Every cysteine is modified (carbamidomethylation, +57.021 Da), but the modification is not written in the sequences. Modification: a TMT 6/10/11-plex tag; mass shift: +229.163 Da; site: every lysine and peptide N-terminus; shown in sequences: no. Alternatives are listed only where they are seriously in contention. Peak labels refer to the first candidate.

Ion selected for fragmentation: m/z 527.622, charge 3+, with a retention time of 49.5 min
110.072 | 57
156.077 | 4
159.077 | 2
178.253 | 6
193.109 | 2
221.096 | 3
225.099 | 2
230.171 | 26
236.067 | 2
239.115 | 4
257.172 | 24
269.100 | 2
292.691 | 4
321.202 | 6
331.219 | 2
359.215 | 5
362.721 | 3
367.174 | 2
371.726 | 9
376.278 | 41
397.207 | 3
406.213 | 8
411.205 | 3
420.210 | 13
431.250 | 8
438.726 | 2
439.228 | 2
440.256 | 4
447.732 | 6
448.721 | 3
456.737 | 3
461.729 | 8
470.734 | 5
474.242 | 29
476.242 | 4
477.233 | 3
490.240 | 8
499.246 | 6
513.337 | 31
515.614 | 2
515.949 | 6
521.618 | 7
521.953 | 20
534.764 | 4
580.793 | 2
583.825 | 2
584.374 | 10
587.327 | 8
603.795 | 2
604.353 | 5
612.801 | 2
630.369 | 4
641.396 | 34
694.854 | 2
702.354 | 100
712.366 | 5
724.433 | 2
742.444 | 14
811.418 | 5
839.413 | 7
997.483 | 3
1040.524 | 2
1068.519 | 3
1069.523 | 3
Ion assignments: {"376.28": "y1+ +K", "513.34": "y2+ +H", "257.17": "y2++", "584.37": "y3+ +A", "292.69": "y3++", "641.40": "y4+ +G", "321.20": "y4++", "742.44": "y5+ +T", "371.73": "y5++", "440.26": "y6++ +H", "359.22": "b1+ +E", "474.24": "b2+ +D", "587.33": "b3+ +L", "702.35": "b4+ +N[+0.9840]", "839.41": "b5+ +H", "420.21": "b5++", "470.73": "b6++ +T", "997.48": "b7+ +G", "499.25": "b7++", "1068.52": "b8+ +A", "534.76": "b8++", "724.43": "y5-H2O+", "362.72": "y5-H2O++", "431.25": "y6-H2O++", "411.21": "b5-H2O++", "461.73": "b6-H2O++", "490.24": "b7-H2O++", "331.22": "a1+", "811.42": "a5+", "1040.52": "a8+", "521.62": "p-H2O+++", "159.08": "internal-TG", "239.12": "internal-HT", "367.17": "internal-HTGA", "110.07": "imm(H)", "230.17": "tag ion", "1069.52": "b8+ isotope"}
Best match: EDLN[+0.9840]HTGAHK (confidence 99%)
Molecular formula: C62[13C]8H111N17[15N]2O22
Calculated mass: 1579.8360 Da
Explained intensity: 82%
Backbone bonds with an ion: 9 of 9
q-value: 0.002
Protein: Tryptophan synthase beta chain (trpB, B8FVH6)
Protein's organism: Desulfitobacterium hafniense

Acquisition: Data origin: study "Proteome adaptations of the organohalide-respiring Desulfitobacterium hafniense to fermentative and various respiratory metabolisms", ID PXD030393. Origin (species): Desulfitobacterium hafniense DCB-2. Sample details: strain: DCB-2; material: cells; extract: OFF-Gel peptide fraction; fraction: 05. The protease used was trypsin. Instrument: Orbitrap Fusion Lumos, HCD.